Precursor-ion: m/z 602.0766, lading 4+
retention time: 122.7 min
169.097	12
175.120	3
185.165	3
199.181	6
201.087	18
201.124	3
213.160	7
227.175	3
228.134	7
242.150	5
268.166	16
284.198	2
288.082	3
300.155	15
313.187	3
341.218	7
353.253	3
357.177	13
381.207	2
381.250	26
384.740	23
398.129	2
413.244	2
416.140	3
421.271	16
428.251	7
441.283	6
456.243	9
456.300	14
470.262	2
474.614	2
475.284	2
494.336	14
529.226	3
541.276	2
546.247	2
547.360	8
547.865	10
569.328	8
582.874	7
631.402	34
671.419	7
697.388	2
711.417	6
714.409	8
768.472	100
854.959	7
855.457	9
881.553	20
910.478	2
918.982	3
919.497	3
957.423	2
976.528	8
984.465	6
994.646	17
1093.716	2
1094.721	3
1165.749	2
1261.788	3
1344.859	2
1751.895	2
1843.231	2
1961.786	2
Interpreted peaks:
y1 +R 175.120
y4 +PLA 456.300
y6 +SK 671.419
y7 +P 768.472
y7 2+ 384.740
y8 +I 881.553
y8 2+ 441.283
y9 +L 994.646
y10 +V 1093.716
y10 2+ 547.360
y11 2+ +A 582.874
y12 +P 1261.788
y12 2+ 631.402
y12 3+ 421.271
y13 2+ +C[Carbamidomethyl] 711.417
y13 3+ 474.614
y16 2+ +DGD 854.959
y17 2+ +Q 918.982
b3 +GVA 228.134
b4 +E 357.177
b5 +V 456.243
b6 +L 569.328
b7 +Q 697.388
b10 +DGD 984.465
y17-NH3 2+ 910.478
a5 428.251
PA internal 169.097
VL-CO internal 185.165
LI-CO internal 199.181
AE internal 201.087
VL internal 213.160
LI internal 227.175
LQ internal 242.150
PAV internal 268.166
AVL internal 284.198
DGD internal 288.082
VAE internal 300.155
PSK internal 313.187
VLQ internal 341.218
PAVL internal 381.250
QDGD internal 416.140
EVLQ internal 470.262
PAVLI internal 494.336
y10 2+ iso1 547.865
y16 2+ iso1 855.457
y10 iso1 1094.721
Candidates:
* GVAEVLQDGDC[Carbamidomethyl]PAVLIPSKPLAR (confidence 99%)
Modifications: carbamidomethylation on C11
Calculated monoisotopic mass: 2404.2784 Da
Precursor error: -0.5 ppm
Matched intensity: 90%
Source protein: Choline transporter-like protein 2 (SLC44A2, Q8IWA5)
Organism: Homo sapiens
Observed mass: 2404.277 Da
Residues whose order the peaks leave open: G1-A3, D8-D10, S18-K19, P20-A22

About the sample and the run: Species sampled: Homo sapiens. Exosomes isolated from cell line culture supernatants, efficiently solubilized and digested; LC-MS/MS on a Q Exactive. The protein sample was treated with trypsin for digestion. Ion dissociation was performed by HCD.